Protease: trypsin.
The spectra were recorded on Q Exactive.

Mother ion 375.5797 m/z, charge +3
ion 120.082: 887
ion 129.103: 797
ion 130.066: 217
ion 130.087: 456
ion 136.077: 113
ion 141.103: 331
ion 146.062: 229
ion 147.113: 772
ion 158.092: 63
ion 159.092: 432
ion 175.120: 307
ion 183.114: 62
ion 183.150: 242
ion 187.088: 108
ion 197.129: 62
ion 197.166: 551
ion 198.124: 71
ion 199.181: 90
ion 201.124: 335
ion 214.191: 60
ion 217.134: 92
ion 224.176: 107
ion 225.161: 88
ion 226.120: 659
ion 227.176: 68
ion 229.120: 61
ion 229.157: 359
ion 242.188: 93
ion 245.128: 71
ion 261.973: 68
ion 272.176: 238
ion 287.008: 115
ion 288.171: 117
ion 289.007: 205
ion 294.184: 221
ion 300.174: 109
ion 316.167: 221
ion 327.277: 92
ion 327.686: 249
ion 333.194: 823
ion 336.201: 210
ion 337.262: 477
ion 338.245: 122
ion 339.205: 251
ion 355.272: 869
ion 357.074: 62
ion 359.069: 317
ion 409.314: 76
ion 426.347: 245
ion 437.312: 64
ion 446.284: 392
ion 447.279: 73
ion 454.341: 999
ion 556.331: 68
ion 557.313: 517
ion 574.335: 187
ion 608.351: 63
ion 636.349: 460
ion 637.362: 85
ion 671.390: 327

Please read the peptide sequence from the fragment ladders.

Precursor m/z = 375.5797, charge = 3+, neutral mass = 1123.717 Da.

With water plus a proton (19.018) as the starting point, the y ladder from the C-terminus reads:
y1 147.113: +128.095 = K
y2 333.194: +186.081 = W
y3 446.284: +113.090 = L/I
y4 574.335: +128.051 = Q
y5 671.390: +97.055 = P
Gap from the last y ion to MH+: 453.33 = a gap, not read here

From the N-terminus, the b series, with one proton (1.007) as its origin:
b2 242.188: +241.181 = a gap that fits K + L/I (order open)
b3 355.272: +113.084 = L/I
b4 454.341: +99.069 = V

These steps get as far as <gap 241.181>LVPQLWK, leaving the gaps open. Any L could be I.

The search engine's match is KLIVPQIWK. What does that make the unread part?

The gap of 241.181 is KL, calculated 241.179.
Its calculated mass is 1123.712 Da, and the precursor gives 1123.717.

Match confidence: 99%
Ions assigned:
  129.10 y1-H2O
  130.09 y1-NH3
  147.11 y1
  159.09 imm W
  197.13 internal-VP
  198.12 internal-PQ-CO
  199.18 internal-LI-CO
  214.19 a2
  224.18 b2-H2O
  225.16 b2-NH3
  226.12 internal-PQ
  227.18 internal-LI
  242.19 b2
  272.18 internal-IW-CO
  300.17 internal-IW
  316.17 y2-NH3
  327.28 a3
  327.69 y5-NH3++
  333.19 y2
  336.20 y5++
  337.26 b3-H2O
  338.25 b3-NH3
  339.21 internal-PQI
  355.27 b3
  426.35 a4
  437.31 b4-NH3
  446.28 y3
  454.34 b4
  556.33 y4-H2O
  557.31 y4-NH3
  574.34 y4
  671.39 y5